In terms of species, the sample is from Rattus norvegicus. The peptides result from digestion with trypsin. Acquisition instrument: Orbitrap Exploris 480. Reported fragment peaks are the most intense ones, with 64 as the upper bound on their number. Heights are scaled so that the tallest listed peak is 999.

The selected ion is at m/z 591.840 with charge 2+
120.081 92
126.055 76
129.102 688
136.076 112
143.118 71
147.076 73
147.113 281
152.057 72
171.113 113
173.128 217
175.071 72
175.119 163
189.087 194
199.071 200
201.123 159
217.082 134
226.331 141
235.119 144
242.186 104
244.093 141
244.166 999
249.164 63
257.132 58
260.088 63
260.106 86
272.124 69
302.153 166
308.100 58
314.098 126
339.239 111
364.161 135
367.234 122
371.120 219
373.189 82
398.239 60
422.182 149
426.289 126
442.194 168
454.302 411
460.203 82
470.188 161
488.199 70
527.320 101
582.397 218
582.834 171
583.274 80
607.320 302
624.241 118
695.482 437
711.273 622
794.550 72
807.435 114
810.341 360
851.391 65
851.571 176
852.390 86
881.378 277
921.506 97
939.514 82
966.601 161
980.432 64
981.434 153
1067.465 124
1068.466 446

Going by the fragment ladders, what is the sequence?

The precursor is at m/z 591.840, its charge is 2+, and its neutral mass is 1181.665 Da.

y series | from C-terminus | start H2O + H+ (19.018):
y1 147.113: +128.095 = K
y2 244.166: +97.053 = P
y4 454.302: +210.136 = possibly L/I + P (order not shown)
y5 582.397: +128.095 = K
y6 695.482: +113.085 = L/I
y7 794.550: +99.068 = V
y8 851.571: +57.021 = G
y9 966.601: +115.030 = D
From: last y ion; to: whole peptide (MH+); difference: 216.07 = possibly D + T, or E + S (order not shown)

Start at 1.007 (a proton) and follow the b series from the N-terminus:
b2 217.082: +216.075 = possibly D + T, or E + S (order not shown)
b 488.199: +271.117 = possibly D + R (order not shown)
b 939.514: +451.315 = a gap of unknown composition
Delta mass, final b ion to full peptide (MH+ minus water): 225.15 = possibly K + P (order not shown)

Combined: [216.075 Da]DGVLK[210.136 Da]PK. These steps give only the mass of each gap. Leu and Ile weigh the same, so both are written L.

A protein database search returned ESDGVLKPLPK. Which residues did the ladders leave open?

216.075: ES, 216.075 by calculation
210.136: PL, 210.137 by calculation
Whole peptide: calculated 1181.666 Da, measured 1181.665.

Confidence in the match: almost certain
Marked peaks: y1-H2O = 129.102; y1 = 147.113; a2 = 189.087; b2-H2O = 199.071; b2 = 217.082; internal-LK = 242.186; y2 = 244.166; internal-SDG = 260.088; internal-DGV = 272.124; b3-H2O = 314.098; y3-H2O = 339.239; b4-H2O = 371.120; y8 2+ = 426.289; y4 = 454.302; a5 = 460.203; b5-H2O = 470.188; b5 = 488.199; y10 2+ = 527.320; y5 = 582.397; precursor-H2O 2+ = 582.834; b6-H2O = 583.274; y6 = 695.482; y7 = 794.550; y8 = 851.571; b9-H2O = 921.506; b9 = 939.514; y9 = 966.601